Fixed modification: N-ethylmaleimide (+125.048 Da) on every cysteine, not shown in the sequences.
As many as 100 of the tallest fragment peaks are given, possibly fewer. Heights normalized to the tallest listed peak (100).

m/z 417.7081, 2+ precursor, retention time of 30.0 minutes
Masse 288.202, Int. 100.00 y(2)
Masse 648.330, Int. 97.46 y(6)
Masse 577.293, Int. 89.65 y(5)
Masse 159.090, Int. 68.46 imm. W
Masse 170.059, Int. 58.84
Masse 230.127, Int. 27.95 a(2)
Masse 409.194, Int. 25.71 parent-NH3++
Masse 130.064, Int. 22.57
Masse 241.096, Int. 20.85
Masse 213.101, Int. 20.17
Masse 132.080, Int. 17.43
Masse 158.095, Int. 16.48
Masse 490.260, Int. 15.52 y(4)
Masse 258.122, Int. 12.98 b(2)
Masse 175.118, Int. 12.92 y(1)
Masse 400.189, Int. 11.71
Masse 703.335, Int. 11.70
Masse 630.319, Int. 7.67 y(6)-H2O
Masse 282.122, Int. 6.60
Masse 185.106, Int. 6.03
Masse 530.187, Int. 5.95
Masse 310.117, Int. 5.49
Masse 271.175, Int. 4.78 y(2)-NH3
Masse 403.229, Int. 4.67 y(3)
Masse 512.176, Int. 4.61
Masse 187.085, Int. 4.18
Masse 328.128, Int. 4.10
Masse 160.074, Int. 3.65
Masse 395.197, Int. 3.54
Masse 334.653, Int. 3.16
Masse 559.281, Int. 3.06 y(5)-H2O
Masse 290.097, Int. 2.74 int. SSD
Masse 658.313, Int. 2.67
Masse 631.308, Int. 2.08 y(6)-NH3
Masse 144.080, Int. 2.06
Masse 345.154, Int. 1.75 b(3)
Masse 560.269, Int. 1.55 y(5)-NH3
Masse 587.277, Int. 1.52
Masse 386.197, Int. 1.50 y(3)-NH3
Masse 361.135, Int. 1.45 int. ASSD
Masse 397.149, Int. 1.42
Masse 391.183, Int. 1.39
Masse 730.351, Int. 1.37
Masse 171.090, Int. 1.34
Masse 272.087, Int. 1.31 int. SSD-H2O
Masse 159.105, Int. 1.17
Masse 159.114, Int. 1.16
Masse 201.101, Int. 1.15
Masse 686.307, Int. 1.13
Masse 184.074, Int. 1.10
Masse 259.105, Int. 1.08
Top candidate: WASSDLR
ID confidence: confident
Other contenders: none in contention
Modifications: none
Theoretical neutral mass: 833.4032 Da
Bonds covered: 6 of 6
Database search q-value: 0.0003
Precursor neutral mass: 833.402 Da

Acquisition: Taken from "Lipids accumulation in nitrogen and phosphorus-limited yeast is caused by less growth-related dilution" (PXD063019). The study's record names Yarrowia lipolytica and Rhodotorula toruloides. Sample details: strain: IFO0880; material: cells; method: label-free data-dependent acquisition, Orbitrap Fusion Lumos. Peptides were generated by digestion with trypsin. MS2 fragmentation method: HCD.